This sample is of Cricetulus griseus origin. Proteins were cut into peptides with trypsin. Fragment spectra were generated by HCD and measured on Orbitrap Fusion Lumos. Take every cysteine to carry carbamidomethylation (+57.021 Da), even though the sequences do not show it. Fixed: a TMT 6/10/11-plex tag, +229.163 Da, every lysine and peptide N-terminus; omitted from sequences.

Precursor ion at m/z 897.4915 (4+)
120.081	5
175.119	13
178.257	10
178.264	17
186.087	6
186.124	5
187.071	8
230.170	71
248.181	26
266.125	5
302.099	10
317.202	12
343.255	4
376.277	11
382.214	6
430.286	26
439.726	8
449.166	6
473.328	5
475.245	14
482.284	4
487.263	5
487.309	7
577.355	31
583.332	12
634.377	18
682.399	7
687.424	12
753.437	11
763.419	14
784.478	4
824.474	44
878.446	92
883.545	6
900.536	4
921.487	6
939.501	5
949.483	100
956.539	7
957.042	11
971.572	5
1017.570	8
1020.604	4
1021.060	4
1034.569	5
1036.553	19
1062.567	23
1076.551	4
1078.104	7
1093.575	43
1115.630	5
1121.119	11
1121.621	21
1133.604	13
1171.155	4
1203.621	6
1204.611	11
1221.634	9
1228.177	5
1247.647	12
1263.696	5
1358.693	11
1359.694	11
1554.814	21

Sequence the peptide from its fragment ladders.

With a charge of 4+, the precursor at m/z 897.4915 amounts to 3585.937 Da as a neutral molecule.

y series, C-terminal end first, starting from the mass of water plus a proton (19.018):
y1 175.119: +156.101 = R
y 482.284: +307.165 = residues not identified by this step
y 583.332: +101.048 = T
y 682.399: +99.067 = V
y 753.437: +71.038 = A
y 824.474: +71.037 = A
y 939.501: +115.027 = D
y 1036.553: +97.052 = P
y 1093.575: +57.022 = G
y 1221.634: +128.059 = Q
y 1358.693: +137.059 = H
y 1554.814: +196.121 = a gap that could be P + V
Intact peptide (MH+) less the final y ion: 2032.13 = residues not identified by this step

b ladder, starting at 1.007 for a proton, read from the N-terminus:
b1 317.202: +316.195 = S with the terminal +229.16
b2 430.286: +113.084 = L/I
b3 577.355: +147.069 = F
b4 634.377: +57.022 = G
b5 763.419: +129.042 = E
b6 878.446: +115.027 = D
b7 949.483: +71.037 = A
b8 1062.567: +113.084 = L/I
b9 1133.604: +71.037 = A
b10 1247.647: +114.043 = N

Joining the ladders at b 1247.647 and y 1554.814: 785.49 = residues not identified by this step

These singly charged ions give only part of the sequence: SLFGEDALAN<gap 785.49><gap 196.121>HQGPDAAVT<gap 307.165>R. Read L as L or I.

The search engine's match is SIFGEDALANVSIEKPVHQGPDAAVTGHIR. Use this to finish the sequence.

- VSIEK[TMT6plex]: calculated 785.485, observed 785.49
- PV: calculated 196.121, observed 196.121
- GHI: calculated 307.164, observed 307.165
Total: 3585.931 Da calculated, 3585.937 Da from the precursor.

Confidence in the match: 99%
Fragment assignments:
  949.483 b7+
  878.446 b6+
  230.170 cleaved tag
  824.474 y8+
  1093.575 y11+
  577.355 b3+
  430.286 b2+
  1062.567 b8+
  1121.621 y19++ iso1
  1554.814 y15+
  1036.553 y10+
  634.377 b4+
  763.419 b5+
  1133.604 b9+
  175.119 y1+
  687.424 int SIEK
  1247.647 b10+
  317.202 b1+
  583.332 y5+
  1121.119 y19++
  1359.694 y13+ iso1
  753.437 y7+
  1204.611 y12-NH3+
  1358.693 y13+
  957.042 y16++ iso1
  302.099 int GED
  1221.634 y12+
  187.071 int GE
  682.399 y6+
  487.309 int EK
  956.539 y16++
  921.487 y9-H2O+
  449.166 int FGED
  186.087 int AN
  1203.621 y12-H2O+
  120.081 imm(F)
  266.125 int HQ
  939.501 y9+
  1034.569 a8+
  1021.060 y17++
  1076.551 y11-NH3+
  482.284 y4+